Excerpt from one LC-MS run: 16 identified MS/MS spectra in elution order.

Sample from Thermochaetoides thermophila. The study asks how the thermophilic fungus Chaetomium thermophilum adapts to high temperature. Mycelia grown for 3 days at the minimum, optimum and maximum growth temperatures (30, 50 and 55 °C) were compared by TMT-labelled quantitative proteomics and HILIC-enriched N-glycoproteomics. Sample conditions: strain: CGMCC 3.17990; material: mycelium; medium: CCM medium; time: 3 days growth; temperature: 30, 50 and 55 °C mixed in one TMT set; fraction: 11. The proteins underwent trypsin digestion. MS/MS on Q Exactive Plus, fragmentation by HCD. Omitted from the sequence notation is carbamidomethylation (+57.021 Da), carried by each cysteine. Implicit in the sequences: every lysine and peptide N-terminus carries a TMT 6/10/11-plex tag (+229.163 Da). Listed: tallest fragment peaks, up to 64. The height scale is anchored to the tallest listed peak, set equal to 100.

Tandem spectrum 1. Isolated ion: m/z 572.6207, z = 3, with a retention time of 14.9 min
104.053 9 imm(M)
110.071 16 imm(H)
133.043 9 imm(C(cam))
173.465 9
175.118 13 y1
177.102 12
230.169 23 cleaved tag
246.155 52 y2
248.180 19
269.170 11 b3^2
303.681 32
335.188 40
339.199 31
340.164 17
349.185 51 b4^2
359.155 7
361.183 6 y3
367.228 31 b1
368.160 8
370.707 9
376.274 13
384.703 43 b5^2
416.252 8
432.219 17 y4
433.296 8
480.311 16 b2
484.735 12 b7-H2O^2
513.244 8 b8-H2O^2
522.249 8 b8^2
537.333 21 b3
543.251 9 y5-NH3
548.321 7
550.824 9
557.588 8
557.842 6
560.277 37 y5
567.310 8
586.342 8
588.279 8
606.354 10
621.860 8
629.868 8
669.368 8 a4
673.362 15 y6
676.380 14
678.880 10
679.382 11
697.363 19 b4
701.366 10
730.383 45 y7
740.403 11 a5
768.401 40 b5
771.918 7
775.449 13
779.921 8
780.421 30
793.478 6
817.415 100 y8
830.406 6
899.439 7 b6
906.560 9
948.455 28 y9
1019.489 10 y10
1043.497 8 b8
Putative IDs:
- HIGCAMSGLQADAR [99%]
Theoretical neutral mass: 1714.8446 Da; From protein: Proteasome alpha-type subunits domain-containing protein (CTHT_0029600, G0S8E5); Observed mass: 1714.840 Da

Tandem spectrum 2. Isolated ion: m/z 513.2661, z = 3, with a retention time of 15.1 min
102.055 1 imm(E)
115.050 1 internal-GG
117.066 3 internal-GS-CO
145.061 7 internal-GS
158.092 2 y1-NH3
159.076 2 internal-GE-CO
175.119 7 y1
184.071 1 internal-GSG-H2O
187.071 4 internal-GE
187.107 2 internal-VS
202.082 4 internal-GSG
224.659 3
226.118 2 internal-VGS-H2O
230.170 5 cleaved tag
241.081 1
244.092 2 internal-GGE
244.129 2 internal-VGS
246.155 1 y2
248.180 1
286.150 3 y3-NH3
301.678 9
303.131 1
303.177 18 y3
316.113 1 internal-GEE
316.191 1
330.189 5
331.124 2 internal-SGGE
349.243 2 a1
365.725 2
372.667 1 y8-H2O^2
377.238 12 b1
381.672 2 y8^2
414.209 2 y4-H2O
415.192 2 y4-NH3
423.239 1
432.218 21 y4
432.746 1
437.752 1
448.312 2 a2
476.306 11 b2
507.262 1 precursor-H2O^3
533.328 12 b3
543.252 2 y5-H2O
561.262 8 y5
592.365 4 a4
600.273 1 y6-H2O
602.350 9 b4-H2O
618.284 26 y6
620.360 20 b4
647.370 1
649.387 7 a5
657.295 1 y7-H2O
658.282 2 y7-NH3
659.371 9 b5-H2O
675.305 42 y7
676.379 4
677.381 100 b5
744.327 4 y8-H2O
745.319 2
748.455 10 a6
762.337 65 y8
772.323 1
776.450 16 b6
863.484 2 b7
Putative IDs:
- FVGSGVSGGEEGAR [99%]
Theoretical neutral mass: 1536.7735 Da; From protein: 6-phosphogluconate dehydrogenase, decarboxylating (CTHT_0060270, G0SEZ8); Observed mass: 1536.776 Da

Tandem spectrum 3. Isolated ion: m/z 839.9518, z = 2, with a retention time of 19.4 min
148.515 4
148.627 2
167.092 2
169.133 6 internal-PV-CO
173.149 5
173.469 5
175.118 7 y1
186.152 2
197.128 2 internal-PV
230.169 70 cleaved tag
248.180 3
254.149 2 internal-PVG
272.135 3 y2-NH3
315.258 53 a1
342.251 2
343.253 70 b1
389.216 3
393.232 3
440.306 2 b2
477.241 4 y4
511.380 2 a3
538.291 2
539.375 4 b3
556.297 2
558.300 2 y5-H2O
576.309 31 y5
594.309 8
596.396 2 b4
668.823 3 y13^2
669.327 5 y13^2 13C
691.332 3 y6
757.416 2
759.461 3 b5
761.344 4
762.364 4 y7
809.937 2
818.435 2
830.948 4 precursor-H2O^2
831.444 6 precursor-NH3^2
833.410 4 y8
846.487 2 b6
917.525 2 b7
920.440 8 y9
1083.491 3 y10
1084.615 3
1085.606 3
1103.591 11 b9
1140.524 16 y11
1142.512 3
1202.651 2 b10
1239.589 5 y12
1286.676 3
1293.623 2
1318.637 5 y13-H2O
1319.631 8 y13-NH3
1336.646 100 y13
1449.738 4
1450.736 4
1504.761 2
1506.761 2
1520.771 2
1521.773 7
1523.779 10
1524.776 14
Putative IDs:
- IPVGYSAADVSTNR [99%]
Theoretical neutral mass: 1677.8889 Da; From protein: 1,3-beta-glucanosyltransferase (CTHT_0035460, G0S6S8); Observed mass: 1677.889 Da

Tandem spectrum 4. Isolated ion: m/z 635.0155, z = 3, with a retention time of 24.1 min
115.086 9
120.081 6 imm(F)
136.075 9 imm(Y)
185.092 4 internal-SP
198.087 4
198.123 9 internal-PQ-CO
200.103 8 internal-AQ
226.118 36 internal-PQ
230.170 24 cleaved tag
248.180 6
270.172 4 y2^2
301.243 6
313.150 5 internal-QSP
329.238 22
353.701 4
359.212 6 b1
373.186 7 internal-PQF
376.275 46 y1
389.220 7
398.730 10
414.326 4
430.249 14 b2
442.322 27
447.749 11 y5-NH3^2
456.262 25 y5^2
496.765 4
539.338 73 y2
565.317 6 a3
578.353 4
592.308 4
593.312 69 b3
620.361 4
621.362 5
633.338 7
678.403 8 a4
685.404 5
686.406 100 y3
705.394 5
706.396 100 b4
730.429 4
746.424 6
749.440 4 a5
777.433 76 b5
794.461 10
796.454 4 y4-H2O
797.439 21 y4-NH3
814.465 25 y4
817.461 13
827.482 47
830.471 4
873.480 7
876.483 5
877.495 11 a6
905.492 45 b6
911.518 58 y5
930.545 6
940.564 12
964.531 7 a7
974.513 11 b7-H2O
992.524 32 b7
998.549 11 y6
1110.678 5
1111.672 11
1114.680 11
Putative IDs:
- EAYLAQSPQFYK [99%]
Theoretical neutral mass: 1902.0293 Da; From protein: Probable aspartate--tRNA ligase, cytoplasmic (CTHT_0014660, G0S1S7); Observed mass: 1902.025 Da

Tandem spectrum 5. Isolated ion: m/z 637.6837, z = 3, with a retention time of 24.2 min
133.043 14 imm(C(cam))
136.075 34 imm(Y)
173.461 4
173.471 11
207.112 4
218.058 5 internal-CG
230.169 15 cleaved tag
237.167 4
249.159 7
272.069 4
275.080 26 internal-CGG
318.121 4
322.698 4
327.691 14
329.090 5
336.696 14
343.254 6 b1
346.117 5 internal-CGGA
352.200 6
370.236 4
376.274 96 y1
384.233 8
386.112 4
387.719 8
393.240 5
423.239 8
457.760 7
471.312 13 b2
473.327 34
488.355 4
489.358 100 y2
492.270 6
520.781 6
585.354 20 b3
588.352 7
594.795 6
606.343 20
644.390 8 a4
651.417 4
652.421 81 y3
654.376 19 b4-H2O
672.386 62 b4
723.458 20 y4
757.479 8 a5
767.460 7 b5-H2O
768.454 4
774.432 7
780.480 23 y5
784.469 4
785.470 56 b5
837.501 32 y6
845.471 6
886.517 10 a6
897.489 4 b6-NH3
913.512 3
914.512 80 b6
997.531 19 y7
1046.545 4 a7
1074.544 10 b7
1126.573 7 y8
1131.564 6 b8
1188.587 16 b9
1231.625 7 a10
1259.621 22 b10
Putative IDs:
- LQNSLECGGAYLK [99%]
Theoretical neutral mass: 1910.0337 Da; From protein: Calnexin-like protein (CTHT_0053590, G0SBH4); Observed mass: 1910.029 Da
Probably co-isolated: GTAFPAAAVGSGSAAVEEGVDPK, charge 4, m/z 637.34; its peaks: y2 473.327, y3 588.352, b4 606.343, b6 774.432, b7 845.471

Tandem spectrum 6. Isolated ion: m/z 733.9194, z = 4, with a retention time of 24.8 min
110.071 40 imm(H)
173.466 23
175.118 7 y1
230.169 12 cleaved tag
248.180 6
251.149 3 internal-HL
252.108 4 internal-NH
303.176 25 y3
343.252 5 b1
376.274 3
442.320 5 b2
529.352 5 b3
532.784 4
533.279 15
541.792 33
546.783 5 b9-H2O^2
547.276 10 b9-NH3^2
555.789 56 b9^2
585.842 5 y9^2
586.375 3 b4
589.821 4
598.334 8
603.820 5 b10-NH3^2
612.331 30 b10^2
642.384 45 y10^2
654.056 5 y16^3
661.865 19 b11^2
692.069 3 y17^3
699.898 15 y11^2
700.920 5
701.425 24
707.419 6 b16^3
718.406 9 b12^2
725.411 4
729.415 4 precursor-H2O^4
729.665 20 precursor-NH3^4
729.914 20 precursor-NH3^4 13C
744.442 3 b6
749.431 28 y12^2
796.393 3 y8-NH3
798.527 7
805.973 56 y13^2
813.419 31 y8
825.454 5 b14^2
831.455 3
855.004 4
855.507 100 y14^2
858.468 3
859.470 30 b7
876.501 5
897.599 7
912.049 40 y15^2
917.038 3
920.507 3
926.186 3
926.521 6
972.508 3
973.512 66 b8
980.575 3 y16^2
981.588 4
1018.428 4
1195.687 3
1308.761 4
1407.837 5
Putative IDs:
- IVSGGTDNHLVLVDLKPQGIDGAR [99%]
Theoretical neutral mass: 2931.6547 Da; From protein: Serine hydroxymethyltransferase (CTHT_0047070, G0S9T2); Observed mass: 2931.648 Da

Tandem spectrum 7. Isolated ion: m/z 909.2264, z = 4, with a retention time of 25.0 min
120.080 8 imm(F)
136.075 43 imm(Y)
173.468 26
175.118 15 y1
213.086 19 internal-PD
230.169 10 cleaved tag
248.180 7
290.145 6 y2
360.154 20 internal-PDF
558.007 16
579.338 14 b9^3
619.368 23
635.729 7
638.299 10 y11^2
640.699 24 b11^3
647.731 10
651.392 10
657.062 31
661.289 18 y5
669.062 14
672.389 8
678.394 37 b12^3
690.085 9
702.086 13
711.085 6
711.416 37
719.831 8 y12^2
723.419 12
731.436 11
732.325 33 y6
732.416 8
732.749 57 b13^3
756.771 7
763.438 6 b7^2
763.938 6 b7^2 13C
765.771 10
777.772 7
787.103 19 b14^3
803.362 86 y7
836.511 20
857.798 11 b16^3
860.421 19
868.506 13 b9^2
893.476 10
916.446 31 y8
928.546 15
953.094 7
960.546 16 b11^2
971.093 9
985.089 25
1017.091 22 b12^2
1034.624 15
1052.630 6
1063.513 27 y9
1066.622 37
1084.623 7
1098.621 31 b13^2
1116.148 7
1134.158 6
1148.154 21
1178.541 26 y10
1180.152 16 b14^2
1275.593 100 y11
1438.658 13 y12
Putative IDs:
- KEM[+15.9949]ASM[+15.9949]KPLPSIYYPDFIAANQEDR [99%]
Theoretical neutral mass: 3632.8827 Da; From protein: inositol-3-phosphate synthase (CTHT_0052500, G0SDP4); Observed mass: 3632.876 Da

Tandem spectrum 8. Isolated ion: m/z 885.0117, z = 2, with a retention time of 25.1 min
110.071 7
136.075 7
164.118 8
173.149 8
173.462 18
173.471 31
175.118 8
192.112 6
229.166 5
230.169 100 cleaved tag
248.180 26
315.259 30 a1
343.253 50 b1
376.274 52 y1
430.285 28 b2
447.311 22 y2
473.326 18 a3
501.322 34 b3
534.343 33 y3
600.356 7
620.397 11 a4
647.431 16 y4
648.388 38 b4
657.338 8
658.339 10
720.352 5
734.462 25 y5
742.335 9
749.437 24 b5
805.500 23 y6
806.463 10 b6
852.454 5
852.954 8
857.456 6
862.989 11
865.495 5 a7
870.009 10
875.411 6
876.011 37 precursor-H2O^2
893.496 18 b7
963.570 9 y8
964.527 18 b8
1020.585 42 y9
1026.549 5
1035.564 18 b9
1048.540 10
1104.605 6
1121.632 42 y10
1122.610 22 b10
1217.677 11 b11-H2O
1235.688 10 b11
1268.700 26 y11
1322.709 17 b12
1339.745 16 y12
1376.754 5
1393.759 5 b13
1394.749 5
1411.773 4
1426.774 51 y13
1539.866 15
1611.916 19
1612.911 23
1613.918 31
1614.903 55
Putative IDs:
- ISAFTGSAASLSAK [99%]
Theoretical neutral mass: 1768.0136 Da; From protein: Senescence domain-containing protein (CTHT_0037910, G0S883); Observed mass: 1768.009 Da

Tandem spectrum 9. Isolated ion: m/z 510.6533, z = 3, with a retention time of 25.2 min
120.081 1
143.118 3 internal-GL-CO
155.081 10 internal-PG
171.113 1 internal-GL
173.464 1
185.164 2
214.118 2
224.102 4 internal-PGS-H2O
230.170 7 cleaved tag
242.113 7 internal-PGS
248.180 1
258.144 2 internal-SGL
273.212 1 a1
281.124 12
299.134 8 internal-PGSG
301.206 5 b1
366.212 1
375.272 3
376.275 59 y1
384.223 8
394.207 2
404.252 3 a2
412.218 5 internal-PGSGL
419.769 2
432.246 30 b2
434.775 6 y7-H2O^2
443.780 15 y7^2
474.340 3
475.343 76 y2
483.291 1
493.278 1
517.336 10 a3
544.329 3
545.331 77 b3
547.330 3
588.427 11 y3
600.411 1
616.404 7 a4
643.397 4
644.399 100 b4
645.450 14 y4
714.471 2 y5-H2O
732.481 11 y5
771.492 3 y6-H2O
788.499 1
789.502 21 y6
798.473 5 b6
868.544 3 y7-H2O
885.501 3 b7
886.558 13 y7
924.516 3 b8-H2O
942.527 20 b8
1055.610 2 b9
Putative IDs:
- AMIVPGSGLVK [99%]
Theoretical neutral mass: 1528.9417 Da; From protein: 3-isopropylmalate dehydratase (CTHT_0030240, G0S3Q4); Observed mass: 1528.938 Da

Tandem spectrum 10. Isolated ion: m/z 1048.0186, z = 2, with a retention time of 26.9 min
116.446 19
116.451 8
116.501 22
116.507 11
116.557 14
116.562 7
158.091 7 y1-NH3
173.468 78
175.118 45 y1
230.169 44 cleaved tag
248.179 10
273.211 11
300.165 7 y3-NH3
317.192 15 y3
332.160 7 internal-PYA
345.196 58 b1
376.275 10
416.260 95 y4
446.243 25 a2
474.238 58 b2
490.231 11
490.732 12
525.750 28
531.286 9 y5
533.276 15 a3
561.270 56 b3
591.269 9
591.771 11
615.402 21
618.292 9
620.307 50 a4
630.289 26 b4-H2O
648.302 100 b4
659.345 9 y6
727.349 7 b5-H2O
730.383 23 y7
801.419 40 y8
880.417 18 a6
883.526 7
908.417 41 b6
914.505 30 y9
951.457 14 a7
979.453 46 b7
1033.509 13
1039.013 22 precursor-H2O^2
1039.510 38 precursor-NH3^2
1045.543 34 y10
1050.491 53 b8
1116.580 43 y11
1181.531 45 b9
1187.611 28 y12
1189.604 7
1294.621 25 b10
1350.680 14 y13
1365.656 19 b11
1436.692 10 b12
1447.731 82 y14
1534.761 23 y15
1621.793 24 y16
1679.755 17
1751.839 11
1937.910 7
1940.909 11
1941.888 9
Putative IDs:
- DESSPYAAMLAAQDVAAR [99%]
Theoretical neutral mass: 2094.0255 Da; From protein: 40S ribosomal protein S14-like protein (CTHT_0071230, G0SFL1); Observed mass: 2094.023 Da

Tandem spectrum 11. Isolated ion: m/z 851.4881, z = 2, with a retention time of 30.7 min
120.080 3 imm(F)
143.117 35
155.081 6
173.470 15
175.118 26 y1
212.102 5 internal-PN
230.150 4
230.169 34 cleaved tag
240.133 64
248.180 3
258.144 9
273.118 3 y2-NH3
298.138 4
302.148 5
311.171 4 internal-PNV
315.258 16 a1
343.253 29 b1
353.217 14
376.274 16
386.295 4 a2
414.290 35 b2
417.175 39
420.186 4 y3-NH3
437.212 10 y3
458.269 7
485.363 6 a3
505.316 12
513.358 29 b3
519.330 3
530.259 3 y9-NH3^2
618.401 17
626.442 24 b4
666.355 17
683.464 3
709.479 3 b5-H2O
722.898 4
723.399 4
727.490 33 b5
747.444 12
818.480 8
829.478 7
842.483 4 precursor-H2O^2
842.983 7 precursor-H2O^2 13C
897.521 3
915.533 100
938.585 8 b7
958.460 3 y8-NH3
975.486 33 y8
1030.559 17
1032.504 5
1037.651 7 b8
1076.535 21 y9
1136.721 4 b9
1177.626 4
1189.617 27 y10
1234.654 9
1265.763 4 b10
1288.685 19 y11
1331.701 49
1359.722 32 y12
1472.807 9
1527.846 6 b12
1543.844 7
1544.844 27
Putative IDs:
- LAVLTPNVVEFDR [99%]
Theoretical neutral mass: 1700.9664 Da; From protein: ATP-dependent (S)-NAD(P)H-hydrate dehydratase (CTHT_0073020, G0SHQ7); Observed mass: 1700.962 Da

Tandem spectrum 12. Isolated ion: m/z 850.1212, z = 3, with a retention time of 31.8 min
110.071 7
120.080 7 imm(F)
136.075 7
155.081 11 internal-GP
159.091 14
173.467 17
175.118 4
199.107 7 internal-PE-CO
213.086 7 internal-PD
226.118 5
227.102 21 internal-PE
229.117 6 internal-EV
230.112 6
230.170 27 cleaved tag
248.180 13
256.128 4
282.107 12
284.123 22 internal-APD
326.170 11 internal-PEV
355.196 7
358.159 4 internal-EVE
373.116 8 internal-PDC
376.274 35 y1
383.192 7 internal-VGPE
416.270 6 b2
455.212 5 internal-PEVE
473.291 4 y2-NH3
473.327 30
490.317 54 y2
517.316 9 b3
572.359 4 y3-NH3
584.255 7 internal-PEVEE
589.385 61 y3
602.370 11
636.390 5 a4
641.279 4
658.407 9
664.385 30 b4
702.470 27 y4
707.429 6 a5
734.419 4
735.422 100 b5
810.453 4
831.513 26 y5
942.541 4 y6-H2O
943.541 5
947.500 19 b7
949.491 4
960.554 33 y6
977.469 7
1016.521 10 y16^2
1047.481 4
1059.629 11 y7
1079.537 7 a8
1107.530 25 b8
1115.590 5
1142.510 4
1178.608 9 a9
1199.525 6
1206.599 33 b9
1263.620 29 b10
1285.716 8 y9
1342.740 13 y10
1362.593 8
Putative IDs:
- SVTFAPDCVGPEVEEIVNK [90%]
Theoretical neutral mass: 2547.3296 Da; From protein: Phosphoglycerate kinase (CTHT_0037370, G0S7X8); Observed mass: 2547.342 Da

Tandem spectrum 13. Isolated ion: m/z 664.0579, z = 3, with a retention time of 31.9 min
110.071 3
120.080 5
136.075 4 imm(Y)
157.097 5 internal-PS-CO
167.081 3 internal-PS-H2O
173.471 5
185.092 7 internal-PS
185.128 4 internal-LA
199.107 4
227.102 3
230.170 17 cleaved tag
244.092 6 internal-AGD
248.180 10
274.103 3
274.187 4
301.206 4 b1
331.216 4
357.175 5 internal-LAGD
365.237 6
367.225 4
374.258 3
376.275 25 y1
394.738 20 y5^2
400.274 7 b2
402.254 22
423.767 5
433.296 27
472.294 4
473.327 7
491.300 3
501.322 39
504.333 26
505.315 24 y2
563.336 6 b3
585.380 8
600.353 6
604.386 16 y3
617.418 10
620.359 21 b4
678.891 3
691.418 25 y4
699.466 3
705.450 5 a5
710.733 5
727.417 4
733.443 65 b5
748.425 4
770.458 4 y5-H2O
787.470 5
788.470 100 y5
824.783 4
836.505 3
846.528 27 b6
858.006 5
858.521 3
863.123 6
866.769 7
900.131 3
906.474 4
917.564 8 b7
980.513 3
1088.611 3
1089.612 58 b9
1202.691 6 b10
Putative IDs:
- AVYGLLAGDIPSVEK [99%]
Theoretical neutral mass: 1989.1552 Da; From protein: Nucleoporin NUP84 (NUP84, G0SER9); Observed mass: 1989.152 Da

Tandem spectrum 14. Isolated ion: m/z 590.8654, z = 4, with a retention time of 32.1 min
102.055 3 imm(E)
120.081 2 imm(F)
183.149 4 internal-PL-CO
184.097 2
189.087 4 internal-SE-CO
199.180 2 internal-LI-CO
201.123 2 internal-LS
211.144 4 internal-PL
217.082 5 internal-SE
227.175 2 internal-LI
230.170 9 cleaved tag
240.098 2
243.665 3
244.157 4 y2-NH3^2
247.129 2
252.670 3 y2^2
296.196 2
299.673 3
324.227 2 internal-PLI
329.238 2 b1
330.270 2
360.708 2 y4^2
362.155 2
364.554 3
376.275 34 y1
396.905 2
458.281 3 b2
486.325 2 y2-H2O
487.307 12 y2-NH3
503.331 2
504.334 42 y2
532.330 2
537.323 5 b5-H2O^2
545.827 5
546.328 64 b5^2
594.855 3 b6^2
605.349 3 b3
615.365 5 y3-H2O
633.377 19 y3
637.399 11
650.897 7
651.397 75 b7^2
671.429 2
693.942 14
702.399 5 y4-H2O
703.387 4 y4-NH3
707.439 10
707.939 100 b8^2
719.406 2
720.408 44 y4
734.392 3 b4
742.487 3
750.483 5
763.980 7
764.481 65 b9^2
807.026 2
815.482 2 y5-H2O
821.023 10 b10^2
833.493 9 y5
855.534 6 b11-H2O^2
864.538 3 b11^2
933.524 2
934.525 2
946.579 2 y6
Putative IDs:
- VEFEKPLILLSEQK [99%]
Theoretical neutral mass: 2359.4335 Da; From protein: Mitochondrial heat shock protein 60-like protein (CTHT_0006080, G0RYB3); Observed mass: 2359.432 Da

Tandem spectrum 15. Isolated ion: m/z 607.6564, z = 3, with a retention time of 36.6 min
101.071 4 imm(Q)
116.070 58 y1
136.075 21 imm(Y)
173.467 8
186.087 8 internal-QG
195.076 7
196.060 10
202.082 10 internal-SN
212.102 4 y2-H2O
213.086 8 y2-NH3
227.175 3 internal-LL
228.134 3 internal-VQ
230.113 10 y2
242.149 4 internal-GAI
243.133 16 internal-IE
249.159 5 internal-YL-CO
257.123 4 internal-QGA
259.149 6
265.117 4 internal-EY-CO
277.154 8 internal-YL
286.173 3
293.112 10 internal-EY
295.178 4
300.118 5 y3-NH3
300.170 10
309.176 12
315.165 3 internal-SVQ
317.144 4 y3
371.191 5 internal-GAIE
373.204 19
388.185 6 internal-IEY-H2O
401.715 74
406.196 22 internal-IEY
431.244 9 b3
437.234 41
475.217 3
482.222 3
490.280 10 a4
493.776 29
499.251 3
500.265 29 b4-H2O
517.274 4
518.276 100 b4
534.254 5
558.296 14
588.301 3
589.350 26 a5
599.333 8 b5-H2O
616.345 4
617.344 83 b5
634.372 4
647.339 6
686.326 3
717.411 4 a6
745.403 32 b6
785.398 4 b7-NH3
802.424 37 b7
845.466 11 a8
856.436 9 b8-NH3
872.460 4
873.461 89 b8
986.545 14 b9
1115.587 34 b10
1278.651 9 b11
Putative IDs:
- SGGSVQGAIEYLLSNP [99%]
Theoretical neutral mass: 1819.9519 Da; From protein: Ubiquitin-like protein (CTHT_0058630, G0SCW7); Observed mass: 1819.947 Da

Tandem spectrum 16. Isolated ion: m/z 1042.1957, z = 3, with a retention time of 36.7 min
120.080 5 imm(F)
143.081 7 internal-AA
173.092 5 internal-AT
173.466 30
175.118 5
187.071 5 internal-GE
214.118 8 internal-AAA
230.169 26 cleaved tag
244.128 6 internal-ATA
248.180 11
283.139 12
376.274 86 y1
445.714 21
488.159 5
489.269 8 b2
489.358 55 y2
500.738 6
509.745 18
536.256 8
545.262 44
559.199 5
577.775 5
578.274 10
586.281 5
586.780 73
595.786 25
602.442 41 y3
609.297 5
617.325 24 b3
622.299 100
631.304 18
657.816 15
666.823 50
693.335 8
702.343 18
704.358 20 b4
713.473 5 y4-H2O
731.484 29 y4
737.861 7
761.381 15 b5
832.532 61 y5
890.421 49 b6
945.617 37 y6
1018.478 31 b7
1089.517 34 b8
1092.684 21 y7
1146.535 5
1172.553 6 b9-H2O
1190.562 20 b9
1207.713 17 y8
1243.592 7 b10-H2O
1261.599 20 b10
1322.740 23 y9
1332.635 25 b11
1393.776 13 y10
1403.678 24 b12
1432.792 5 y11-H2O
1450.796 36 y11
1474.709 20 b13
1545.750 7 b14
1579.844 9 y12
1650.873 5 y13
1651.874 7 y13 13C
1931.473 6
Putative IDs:
- MQQSGEQATAAAAAEGADDFLTELLK [99%]
Theoretical neutral mass: 3123.5800 Da; From protein: Uncharacterized protein (CTHT_0063150, G0SEB4); Observed mass: 3123.565 Da